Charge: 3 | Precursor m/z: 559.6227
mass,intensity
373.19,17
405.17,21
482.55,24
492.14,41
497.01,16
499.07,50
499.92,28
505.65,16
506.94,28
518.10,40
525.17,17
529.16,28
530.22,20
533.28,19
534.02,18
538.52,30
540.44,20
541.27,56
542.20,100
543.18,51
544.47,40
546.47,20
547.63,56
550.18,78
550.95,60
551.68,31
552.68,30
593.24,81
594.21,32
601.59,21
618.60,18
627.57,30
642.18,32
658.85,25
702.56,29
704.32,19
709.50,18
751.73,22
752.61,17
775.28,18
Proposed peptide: TDQLALAEELTSMVR (90%)
Modifications: none | Elemental formula: C70H121N19O26S | Mass error: +0.7 ppm | Intensity explained: 26% | Stretches of unproven order: T1-A5, E8-L10
Explained peaks: y3 at 405.17; y8^2+ at 482.55; y4 at 492.14; y9^2+ at 518.10; b5 at 529.16; y5 at 593.24; y5 isotope at 594.21; b6 at 642.18; b13^2+ at 702.56; b14^2+ at 751.73

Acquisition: Protein cleavage by trypsin. Dissociation method: CID. Expect fragment mass errors of up to 0.5 m/z.